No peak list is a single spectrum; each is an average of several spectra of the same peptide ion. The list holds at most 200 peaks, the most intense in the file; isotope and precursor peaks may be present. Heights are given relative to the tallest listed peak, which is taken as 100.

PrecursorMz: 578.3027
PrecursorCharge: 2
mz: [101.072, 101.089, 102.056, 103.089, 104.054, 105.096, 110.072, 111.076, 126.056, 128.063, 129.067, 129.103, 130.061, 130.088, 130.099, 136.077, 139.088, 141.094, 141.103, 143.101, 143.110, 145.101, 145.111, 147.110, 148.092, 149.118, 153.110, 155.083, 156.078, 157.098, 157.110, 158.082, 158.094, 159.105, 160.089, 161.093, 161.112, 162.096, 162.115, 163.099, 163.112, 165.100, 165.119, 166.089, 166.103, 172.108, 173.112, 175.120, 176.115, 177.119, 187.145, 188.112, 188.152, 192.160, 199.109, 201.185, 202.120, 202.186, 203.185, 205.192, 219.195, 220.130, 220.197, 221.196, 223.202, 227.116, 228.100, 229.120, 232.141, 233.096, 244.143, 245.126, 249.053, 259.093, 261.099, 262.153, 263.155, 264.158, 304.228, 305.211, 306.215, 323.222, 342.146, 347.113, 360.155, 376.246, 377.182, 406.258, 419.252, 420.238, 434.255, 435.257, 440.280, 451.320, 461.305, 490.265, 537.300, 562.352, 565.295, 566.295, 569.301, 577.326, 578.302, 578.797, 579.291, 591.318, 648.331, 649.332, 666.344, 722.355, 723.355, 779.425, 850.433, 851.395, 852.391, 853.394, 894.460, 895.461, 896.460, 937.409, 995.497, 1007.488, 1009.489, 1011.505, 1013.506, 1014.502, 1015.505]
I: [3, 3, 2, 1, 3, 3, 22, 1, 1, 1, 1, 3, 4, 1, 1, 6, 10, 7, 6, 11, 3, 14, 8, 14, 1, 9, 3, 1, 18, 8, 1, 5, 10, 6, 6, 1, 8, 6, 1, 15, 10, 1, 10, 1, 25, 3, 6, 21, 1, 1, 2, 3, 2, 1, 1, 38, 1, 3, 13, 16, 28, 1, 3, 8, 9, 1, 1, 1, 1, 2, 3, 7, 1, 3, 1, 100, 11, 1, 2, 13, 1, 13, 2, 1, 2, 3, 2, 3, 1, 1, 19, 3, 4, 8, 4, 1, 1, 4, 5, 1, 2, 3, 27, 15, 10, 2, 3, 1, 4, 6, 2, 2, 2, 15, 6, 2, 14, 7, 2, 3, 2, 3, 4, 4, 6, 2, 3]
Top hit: [iTRAQ8plex]-EMTLDSR 0.99
PTMs: an iTRAQ 8-plex tag on the N-terminus
Monoisotopic mass: 1154.5908 Da
Explained intensity: 38%
Bond coverage: 6 of 6
Protein match: UDP-N-acetylmuramoyl-L-alanyl-D-glutamate--2,6-diaminopimelate ligase (murE, P22188)
Protein positions: 24-30
Organism: Escherichia coli
Ion assignments:
  262.153 y2
  578.302 parent^2
  175.120 y1
  434.255 b1
  578.797 parent^2 iso1
  894.460 b5
  305.211 intact tag
  263.155 y2 iso1
  579.291 parent^2 iso2
  158.094 y1-17
  245.126 y2-17
  895.461 b5 iso1
  722.355 y6
  565.295 b2
  666.344 b3
  104.054 imm(M)
  648.331 b3-18
  435.257 b1 iso1
  406.258 a1
  244.143 y2-18
  360.155 y3-17
  102.056 imm(E)
  377.182 y3
  723.355 y6 iso1
  591.318 y5
  779.425 b4
  896.460 b5 iso2
  569.301 parent-18^2
  566.295 b2 iso1
  157.110 y1-18
  537.300 a2
  490.265 y4
  264.158 y2 iso2
  306.215 intact tag iso1
  649.332 b3-18 iso1

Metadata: The sample under study is from Escherichia coli. The technique used to fragment the peptides was HCD.